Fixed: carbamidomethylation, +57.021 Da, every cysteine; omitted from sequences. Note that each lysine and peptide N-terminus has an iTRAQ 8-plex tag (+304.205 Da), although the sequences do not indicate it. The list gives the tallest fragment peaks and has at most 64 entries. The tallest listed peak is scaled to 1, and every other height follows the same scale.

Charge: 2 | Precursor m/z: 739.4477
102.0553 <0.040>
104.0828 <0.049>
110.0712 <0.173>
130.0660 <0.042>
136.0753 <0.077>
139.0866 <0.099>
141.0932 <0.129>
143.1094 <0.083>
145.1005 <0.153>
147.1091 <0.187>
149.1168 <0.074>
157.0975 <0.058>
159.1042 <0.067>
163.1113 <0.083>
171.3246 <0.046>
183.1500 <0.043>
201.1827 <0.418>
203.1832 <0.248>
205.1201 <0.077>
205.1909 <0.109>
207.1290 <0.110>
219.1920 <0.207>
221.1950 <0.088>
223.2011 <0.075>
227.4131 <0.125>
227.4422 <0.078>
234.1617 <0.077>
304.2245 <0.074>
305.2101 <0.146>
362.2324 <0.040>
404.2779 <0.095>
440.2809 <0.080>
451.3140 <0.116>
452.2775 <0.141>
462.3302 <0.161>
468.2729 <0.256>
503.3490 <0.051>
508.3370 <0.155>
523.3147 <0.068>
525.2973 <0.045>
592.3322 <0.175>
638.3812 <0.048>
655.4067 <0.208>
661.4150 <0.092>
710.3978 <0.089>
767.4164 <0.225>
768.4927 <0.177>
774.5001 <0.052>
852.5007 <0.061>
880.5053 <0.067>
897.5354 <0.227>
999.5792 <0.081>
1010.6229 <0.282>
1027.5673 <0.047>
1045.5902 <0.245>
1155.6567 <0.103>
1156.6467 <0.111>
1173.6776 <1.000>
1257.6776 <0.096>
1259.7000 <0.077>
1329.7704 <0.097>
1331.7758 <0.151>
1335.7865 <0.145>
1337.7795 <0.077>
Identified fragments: 1010.6229: y(6), 468.2729: b(1), 897.5354: y(5), 767.4164: b(4), 305.2101: intact tag, 451.3140: y(1), 999.5792: a(6), 440.2809: a(1), 136.0753: Imm-Y, 880.5053: y(5)-NH3, 638.3812: b(3), 1027.5673: b(6), 102.0553: Imm-E
Candidate sequences:
#1 YLGEFLK, 95%
Modified residues: only the fixed ones
Error: +0.5 ppm
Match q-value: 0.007
Order not fixed by the main ion series: F5-L6

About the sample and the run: Source organism: Capra hircus. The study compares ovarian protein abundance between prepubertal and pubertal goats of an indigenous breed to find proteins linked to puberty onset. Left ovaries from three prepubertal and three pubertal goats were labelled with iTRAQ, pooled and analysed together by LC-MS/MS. Experimental condition: strain: Anhui white goat; material: ovary; itraq mix: prepubertal and pubertal ovaries. Protease used: trypsin. Instrument used: Q Exactive HF.